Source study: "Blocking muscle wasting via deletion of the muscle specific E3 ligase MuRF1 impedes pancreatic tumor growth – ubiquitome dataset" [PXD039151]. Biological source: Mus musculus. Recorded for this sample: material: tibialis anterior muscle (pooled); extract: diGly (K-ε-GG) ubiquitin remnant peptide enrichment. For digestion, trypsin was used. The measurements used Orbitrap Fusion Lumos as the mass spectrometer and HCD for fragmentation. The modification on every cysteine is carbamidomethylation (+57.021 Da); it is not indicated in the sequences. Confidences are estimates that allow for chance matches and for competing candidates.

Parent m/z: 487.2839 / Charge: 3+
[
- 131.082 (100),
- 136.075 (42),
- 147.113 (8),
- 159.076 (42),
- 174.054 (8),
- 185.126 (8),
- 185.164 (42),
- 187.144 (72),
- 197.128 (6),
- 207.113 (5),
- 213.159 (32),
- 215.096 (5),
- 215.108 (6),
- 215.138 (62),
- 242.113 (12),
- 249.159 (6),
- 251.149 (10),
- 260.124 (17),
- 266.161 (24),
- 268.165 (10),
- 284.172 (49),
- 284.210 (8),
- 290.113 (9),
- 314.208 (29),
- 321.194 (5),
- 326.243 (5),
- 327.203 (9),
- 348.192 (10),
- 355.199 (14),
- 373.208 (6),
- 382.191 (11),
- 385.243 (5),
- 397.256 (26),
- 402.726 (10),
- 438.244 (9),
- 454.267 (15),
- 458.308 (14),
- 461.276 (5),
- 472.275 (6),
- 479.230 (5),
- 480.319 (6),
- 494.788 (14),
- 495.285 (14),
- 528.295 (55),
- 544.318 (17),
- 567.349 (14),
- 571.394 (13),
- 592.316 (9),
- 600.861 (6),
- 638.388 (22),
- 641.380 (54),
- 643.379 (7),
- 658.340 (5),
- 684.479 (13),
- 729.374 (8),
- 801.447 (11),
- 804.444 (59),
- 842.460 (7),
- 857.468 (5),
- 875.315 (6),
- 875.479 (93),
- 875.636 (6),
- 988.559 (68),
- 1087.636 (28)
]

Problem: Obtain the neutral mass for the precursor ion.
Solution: Neutral mass = 3 × (m/z − 1.00728) = 1458.830 Da.

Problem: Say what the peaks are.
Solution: y1 at 147.113, y2 at 284.172, y3 at 397.256, y4 at 528.295, y5 at 641.380, y5(2+) at 321.194, y6 at 804.444, y6(2+) at 402.726, y7 at 875.479, y7(2+) at 438.244, y8 at 988.559, y8(2+) at 494.788, y9 at 1087.636, y9(2+) at 544.318, y10(2+) at 600.861, b2 at 159.076, b3 at 260.124, b4 at 373.208, b5 at 472.275, y2-H2O at 266.161, b3-H2O at 242.113, b4-H2O at 355.199, b5-H2O at 454.267, b6-H2O at 567.349, b7-H2O at 638.388, b8-H2O at 801.447, a2 at 131.082, internal-LV-CO at 185.164, internal-TL-CO at 187.144, internal-TL-H2O at 197.128, internal-LV at 213.159, internal-TL at 215.138, internal-IH at 251.149, internal-TLV at 314.208, internal-LVL at 326.243, internal-LAY at 348.192, internal-MIH at 382.191, internal-ATLV at 385.243, internal-LAYL at 461.276, internal-AYLM at 479.230, Imm-Y at 136.075, y8(2+) M+1 at 495.285

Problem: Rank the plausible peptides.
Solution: SATLVLAYLMIHK 0.99

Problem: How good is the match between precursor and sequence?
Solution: The mass error is +2.1 ppm, as the calculated m/z is 487.2829.

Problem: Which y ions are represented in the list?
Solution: y1, y2, y3, y4, y5, y6, y7, y8, y9 and y10.

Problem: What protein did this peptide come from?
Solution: Dual specificity phosphatase 29 (Dusp29, Q8BK84), residues 153 to 165.